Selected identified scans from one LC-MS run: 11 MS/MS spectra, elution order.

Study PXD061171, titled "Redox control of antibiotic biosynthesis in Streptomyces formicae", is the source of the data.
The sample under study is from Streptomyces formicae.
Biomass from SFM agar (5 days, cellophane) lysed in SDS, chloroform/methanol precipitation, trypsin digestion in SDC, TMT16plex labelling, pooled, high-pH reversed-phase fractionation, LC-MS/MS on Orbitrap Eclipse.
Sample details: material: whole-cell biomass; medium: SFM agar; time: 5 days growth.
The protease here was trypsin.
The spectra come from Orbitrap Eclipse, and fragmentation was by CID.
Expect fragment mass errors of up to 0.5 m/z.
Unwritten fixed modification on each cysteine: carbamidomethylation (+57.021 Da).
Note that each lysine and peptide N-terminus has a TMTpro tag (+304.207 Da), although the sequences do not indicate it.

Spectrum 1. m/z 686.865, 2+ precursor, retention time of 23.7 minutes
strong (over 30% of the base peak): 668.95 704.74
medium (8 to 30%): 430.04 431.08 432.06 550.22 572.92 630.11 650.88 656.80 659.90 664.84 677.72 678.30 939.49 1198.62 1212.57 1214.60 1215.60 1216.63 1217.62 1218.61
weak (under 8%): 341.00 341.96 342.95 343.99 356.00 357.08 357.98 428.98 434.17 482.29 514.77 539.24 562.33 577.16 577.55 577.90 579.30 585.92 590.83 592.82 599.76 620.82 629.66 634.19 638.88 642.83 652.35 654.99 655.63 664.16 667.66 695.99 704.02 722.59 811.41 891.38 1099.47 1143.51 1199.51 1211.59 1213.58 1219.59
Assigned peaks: 482.29 [y4], 539.24 [y5], 811.41 [y8], 939.49 [y9], 434.17 [b1], 562.33 [b2], 891.38 [b6], 1099.47 [b8], 550.22 [b8++], 1198.62 [b9], 677.72 [precursor-H2O++], 1199.51 [b9 M+1]
Best match: EQNGTGHAVR - 0.99
Modifications: only the fixed ones; Chemical formula: C50[13C]7H94N18[15N]2O19; Theoretical neutral mass: 1371.7180 Da; Source protein: Bifunctional protein GlmU (glmU, A0ABY3WSI0); Taxon: Streptomyces formicae

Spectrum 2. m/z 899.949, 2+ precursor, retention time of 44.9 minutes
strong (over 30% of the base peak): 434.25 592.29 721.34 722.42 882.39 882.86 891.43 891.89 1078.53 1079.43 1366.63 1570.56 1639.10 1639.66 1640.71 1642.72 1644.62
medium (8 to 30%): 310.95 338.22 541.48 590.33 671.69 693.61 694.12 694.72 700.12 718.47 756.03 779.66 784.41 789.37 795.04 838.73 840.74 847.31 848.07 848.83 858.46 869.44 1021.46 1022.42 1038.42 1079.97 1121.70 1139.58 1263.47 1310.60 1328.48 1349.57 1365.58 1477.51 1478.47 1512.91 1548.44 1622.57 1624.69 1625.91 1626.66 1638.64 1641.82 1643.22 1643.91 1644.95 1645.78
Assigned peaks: 1021.46 [y10], 1078.53 [y11], 1365.58 [y14], 434.25 [b1], 592.29 [b3], 721.34 [b4], 1038.42 [b7], 1139.58 [b8], 1310.60 [b10], 1624.69 [b14], 1349.57 [b11-H2O], 891.89 [precursor-NH3++]
Best match: EGTEGPYTGNGGSIR - 0.90; EGTEGPYTGNGGSLR - 0.05
Modifications: only the fixed ones; Chemical formula: C69[13C]7H120N20[15N]2O28; Theoretical neutral mass: 1797.8818 Da; Source protein: 3-isopropylmalate dehydrogenase (leuB, A0A291QGM3); Taxon: Streptomyces formicae

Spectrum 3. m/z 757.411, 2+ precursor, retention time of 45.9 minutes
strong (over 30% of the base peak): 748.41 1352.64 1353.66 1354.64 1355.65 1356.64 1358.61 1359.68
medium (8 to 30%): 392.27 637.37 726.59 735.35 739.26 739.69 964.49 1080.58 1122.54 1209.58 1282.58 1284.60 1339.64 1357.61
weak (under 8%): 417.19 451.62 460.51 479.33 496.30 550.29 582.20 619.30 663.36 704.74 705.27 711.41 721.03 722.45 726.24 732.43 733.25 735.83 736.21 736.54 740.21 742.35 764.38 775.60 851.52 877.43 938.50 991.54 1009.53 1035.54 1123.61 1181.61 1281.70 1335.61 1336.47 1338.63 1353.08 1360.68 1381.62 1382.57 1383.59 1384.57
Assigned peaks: 663.36 [y7], 764.38 [y8], 877.43 [y9], 964.49 [y10], 1035.54 [y11], 1122.54 [y12], 392.27 [b1], 479.33 [b2], 550.29 [b3], 637.37 [b4], 851.52 [b6], 938.50 [b7], 1009.53 [b8], 1080.58 [b9], 1181.61 [b10], 1339.64 [b12], 417.19 [y4-NH3], 619.30 [b4-H2O], 732.43 [b5-H2O], 991.54 [b8-H2O], 722.45 [a5], 748.41 [precursor-H2O++], 733.25 [b5-H2O M+1], 1123.61 [y12 M+1]
Best match: SSASLTSAATGTR - 0.99
Modifications: only the fixed ones; Chemical formula: C55[13C]7H109N17[15N]2O24; Theoretical neutral mass: 1512.8068 Da; Source protein: Diacylglycerol O-acyltransferase (KY5_7376, A0A291QLP0); Taxon: Streptomyces formicae

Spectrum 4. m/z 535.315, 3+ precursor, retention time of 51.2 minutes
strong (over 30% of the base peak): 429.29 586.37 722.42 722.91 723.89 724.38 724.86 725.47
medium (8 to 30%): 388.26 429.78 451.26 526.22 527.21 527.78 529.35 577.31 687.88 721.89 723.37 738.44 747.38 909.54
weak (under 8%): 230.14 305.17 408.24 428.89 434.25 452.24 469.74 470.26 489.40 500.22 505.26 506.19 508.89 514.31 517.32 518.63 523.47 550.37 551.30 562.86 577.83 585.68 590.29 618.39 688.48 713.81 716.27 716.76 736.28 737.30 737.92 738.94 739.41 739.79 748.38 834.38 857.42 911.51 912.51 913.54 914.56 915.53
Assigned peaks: 451.26 [y1], 857.42 [y4], 429.29 [y4++], 550.37 [y6++], 505.26 [b2], 618.39 [b3], 747.38 [b4], 834.38 [b5], 529.35 [precursor-H2O+++], 452.24 [y1 M+1], 748.38 [b4 M+1]
Best match: EALESYRK - 0.90
Modifications: only the fixed ones; Chemical formula: C59[13C]14H120N14[15N]4O21; Theoretical neutral mass: 1602.9227 Da; Source protein: Chaperone protein DnaJ (dnaJ, A0A291QCA4); Taxon: Streptomyces formicae

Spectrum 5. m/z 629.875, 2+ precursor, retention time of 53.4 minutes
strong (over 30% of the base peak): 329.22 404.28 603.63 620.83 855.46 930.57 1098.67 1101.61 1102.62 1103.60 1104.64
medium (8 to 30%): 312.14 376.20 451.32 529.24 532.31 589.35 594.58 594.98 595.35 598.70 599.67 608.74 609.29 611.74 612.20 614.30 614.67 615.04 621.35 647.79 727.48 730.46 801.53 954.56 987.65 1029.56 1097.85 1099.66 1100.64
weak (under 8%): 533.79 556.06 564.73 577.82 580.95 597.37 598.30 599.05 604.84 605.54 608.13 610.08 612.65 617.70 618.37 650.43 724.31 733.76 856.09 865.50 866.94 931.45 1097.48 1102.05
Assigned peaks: 329.22 [y3], 529.24 [y5], 727.48 [y7], 855.46 [y8], 404.28 [b1], 532.31 [b2], 730.46 [b4], 801.53 [b5], 930.57 [b6], 987.65 [b7], 312.14 [y3-NH3], 614.30 [b3-NH3], 376.20 [a1], 620.83 [precursor-H2O++], 931.45 [b6 M+1]
Best match: VQVVAEGPR - 0.99
Modifications: only the fixed ones; Chemical formula: C49[13C]7H96N14[15N]2O16; Theoretical neutral mass: 1257.7366 Da; Source protein: acylphosphatase (KY5_5758, A0A291QGY8); Taxon: Streptomyces formicae

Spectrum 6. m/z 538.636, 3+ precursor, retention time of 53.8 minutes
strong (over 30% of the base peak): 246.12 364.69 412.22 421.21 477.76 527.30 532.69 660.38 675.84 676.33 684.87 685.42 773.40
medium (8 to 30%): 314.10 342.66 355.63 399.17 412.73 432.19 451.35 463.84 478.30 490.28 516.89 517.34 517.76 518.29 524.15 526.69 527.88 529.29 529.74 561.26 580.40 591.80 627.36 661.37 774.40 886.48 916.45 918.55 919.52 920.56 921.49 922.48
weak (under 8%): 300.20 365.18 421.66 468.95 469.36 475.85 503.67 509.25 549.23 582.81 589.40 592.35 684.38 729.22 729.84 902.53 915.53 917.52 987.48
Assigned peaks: 246.12 [y2], 432.19 [y4], 561.26 [y5], 660.38 [y6], 773.40 [y7], 886.48 [y8], 987.48 [y9], 490.28 [b3], 314.10 [b4++], 364.69 [b5++], 421.21 [b6++], 477.76 [b7++], 527.30 [b8++], 684.87 [b11++], 468.95 [b7-H2O++], 518.29 [b8-H2O++], 675.84 [b11-H2O++], 412.22 [b6-H2O++ or y12-H2O+++], 591.80 [b9++ or y11++], 627.36 [b4 or b10++], 532.69 [precursor-H2O+++], 661.37 [y6 M+1], 774.40 [y7 M+1]
Best match: GAGHTLLVEADAR - 0.99
Modifications: only the fixed ones; Chemical formula: C63[13C]7H117N19[15N]2O22; Theoretical neutral mass: 1612.8858 Da; Source protein: Ribosomal RNA small subunit methyltransferase D (KY5_5748, A0A291QGX7); Taxon: Streptomyces formicae

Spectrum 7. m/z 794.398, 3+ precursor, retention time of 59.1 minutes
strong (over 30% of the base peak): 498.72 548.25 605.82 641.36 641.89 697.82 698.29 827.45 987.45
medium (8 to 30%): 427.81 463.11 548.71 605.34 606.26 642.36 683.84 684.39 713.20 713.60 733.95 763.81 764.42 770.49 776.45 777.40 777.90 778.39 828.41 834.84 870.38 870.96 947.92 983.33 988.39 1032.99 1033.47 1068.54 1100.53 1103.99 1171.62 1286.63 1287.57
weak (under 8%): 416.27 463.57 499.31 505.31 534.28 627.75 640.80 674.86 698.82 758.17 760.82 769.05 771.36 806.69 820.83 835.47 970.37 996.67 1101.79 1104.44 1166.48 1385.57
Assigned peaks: 416.27 [y4], 770.49 [y8], 827.45 [y9], 987.45 [y10], 1100.53 [y11], 1171.62 [y12], 1286.63 [y13], 1385.57 [y14], 764.42 [y16++], 870.38 [y18++], 505.31 [b2], 427.81 [b5++], 996.67 [b7], 498.72 [b7++], 548.25 [b8++], 605.82 [b9++], 641.36 [b10++], 697.82 [b11++], 777.90 [b12++], 806.69 [b13++], 834.84 [b14++], 947.92 [b16++], 983.33 [b17++], 1032.99 [b18++], 1068.54 [b19++], 1103.99 [b20++], 684.39 [y14-H2O++], 769.05 [b12-H2O++], 771.36 [y8 M+1], 828.41 [y9 M+1], 988.39 [y10 M+1], 1287.57 [y13 M+1]
Best match: AEHPDAAVDALCGGPEAVAAR - 0.99
Modifications: only the fixed ones; Chemical formula: C94[13C]7H162N28[15N]2O34S; Theoretical neutral mass: 2380.1766 Da; Source protein: dTDP-4-dehydrohamnose 3,5-epimerase (KY5_0149c, A0A291Q0Z1); Taxon: Streptomyces formicae

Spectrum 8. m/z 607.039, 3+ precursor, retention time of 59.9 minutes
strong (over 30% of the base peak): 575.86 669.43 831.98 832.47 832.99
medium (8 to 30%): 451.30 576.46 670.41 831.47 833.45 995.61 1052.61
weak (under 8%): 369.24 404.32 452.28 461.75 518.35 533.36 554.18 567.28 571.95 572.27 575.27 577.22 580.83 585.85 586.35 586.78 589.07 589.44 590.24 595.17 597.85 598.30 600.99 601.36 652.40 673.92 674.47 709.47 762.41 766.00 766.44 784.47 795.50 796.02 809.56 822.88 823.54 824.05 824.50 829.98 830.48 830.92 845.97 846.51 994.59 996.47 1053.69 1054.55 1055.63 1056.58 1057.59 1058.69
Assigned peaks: 572.27 [y5], 669.43 [y6], 784.47 [y7], 575.86 [b5++], 670.41 [y6 M+1]
Best match: KGQLDPVALNR - 0.99
Modifications: only the fixed ones; Chemical formula: C68[13C]14H141N19[15N]4O22; Theoretical neutral mass: 1818.0973 Da; Source protein: Putative conserved protein, contains double-stranded beta-helix domain (KY5_7859c, A0A291QMX6); Taxon: Streptomyces formicae

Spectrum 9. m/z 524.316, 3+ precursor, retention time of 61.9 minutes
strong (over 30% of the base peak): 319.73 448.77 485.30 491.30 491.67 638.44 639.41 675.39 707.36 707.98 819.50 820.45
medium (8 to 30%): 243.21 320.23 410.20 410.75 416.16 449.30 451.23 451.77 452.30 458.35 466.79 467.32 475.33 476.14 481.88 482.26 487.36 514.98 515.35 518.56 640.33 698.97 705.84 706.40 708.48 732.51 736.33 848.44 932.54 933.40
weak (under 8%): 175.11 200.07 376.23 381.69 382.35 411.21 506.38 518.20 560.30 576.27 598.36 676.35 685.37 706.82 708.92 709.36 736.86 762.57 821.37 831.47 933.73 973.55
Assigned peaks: 175.11 [y1], 485.30 [y4], 243.21 [y4++], 448.77 [y9++], 506.38 [y10++], 376.23 [b1], 560.30 [b3], 675.39 [b4], 732.51 [b5], 831.47 [b6], 416.16 [b6++], 451.77 [b7++], 973.55 [b8], 487.36 [b8++], 698.97 [b12++], 467.32 [y4-H2O], 518.56 [precursor-H2O+++], 676.35 [b4 M+1]
Best match: ALADGVAALPGRR - 0.90
Modifications: only the fixed ones; Chemical formula: C62[13C]7H120N20[15N]2O19; Theoretical neutral mass: 1569.9276 Da; Source protein: Aromatic ring-opening dioxygenase (KY5_2589c, A0A291Q7Y4); Taxon: Streptomyces formicae

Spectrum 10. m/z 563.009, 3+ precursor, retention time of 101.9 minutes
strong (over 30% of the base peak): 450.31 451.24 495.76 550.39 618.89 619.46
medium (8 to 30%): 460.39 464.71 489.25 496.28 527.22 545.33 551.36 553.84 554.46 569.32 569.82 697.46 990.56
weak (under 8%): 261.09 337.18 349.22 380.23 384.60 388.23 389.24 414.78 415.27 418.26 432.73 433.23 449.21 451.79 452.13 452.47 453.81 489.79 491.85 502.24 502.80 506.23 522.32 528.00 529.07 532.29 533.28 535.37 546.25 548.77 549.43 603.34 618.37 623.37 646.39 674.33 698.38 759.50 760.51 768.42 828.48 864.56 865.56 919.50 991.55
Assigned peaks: 451.24 [y1], 550.39 [y2], 697.46 [y3], 349.22 [y3++], 768.42 [y4], 464.71 [y5++], 418.26 [b1], 646.39 [b3], 759.50 [b4], 380.23 [b4++], 919.50 [b5], 460.39 [b5++], 990.56 [b6], 495.76 [b6++], 569.32 [b7++], 618.89 [b8++], 618.37 [a3], 551.36 [y2 M+1], 698.38 [y3 M+1], 760.51 [b4 M+1], 991.55 [b6 M+1]
Best match: IDLLCAFVK - 0.99
Modifications: only the fixed ones; Chemical formula: C66[13C]14H133N13[15N]4O19S; Theoretical neutral mass: 1686.0035 Da; Source protein: DNA/RNA helicase of DEAD/DEAH box family (KY5_3020, A0A291Q900); Taxon: Streptomyces formicae

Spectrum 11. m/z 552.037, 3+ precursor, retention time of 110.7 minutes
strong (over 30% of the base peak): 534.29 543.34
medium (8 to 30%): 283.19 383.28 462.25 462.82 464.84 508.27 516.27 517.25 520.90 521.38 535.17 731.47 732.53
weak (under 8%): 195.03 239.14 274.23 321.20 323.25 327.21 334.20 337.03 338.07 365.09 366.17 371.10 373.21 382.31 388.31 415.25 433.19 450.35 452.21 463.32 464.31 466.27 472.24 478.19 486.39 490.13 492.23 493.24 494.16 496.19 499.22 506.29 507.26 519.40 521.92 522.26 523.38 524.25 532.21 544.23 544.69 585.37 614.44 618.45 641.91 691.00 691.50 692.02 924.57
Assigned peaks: 274.23 [y2], 373.21 [y3], 486.39 [y4], 543.34 [y5], 614.44 [y6], 462.25 [y9++], 618.45 [b3], 731.47 [b4], 520.90 [b7++], 544.23 [y5 M+1]
Best match: TVLLPVLAGLVVR - 0.90
Modifications: only the fixed ones; Chemical formula: C72[13C]7H141N17[15N]2O18; Theoretical neutral mass: 1653.0878 Da; Source protein: Sodium-dependent transporter (KY5_1361, A0A291Q3U8); Taxon: Streptomyces formicae